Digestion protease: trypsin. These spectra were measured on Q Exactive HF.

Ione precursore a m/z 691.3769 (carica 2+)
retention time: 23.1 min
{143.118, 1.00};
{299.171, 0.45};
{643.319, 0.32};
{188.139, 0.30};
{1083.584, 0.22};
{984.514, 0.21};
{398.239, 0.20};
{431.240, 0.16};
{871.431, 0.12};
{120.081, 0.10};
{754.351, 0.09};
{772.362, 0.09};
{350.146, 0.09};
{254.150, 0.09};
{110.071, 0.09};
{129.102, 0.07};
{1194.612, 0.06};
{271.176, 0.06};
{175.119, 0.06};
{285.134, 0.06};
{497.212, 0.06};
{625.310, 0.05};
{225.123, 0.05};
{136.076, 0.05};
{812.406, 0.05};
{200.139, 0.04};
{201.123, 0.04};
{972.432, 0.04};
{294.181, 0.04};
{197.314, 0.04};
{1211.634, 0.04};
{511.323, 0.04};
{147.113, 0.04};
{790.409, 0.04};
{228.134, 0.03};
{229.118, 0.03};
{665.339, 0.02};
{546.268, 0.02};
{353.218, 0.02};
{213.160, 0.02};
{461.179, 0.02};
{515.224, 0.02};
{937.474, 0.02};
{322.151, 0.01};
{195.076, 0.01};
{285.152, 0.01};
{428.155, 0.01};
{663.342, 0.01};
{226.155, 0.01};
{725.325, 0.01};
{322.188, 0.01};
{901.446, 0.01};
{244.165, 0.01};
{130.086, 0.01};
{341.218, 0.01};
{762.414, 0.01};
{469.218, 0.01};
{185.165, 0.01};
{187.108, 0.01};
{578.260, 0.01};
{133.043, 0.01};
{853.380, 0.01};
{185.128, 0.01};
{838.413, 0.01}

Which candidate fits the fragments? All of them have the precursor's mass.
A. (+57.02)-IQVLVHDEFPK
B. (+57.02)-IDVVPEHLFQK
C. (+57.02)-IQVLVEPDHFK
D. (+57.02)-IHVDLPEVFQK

Option: C; peptide: (+57.02)-IQVLVEPDHFK. Matches (b and y ions) = 10 for A, 2 for B, 13 for C and 2 for D.

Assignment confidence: very likely
Peak labels:
110.071 → Imm-H
120.081 → Imm-F
129.102 → y(1)-H2O
130.086 → y(1)-NH3
143.118 → a(1)
147.113 → y(1)
185.165 → int VL-CO
200.139 → int QV-CO
201.123 → int VE-CO
213.160 → int VL
228.134 → int QV
229.118 → int VE
271.176 → a(2)
285.134 → int HF
294.181 → y(2)
299.171 → b(2)
341.218 → int QVL
350.146 → int PDH
398.239 → b(3)
431.240 → y(3)
497.212 → int PDHF
511.323 → b(4)
546.268 → y(4)
625.310 → y(5)-H2O
643.319 → y(5)
754.351 → y(6)-H2O
772.362 → y(6)
871.431 → y(7)
984.514 → y(8)
1083.584 → y(9)
1194.612 → y(10)-NH3
1211.634 → y(10)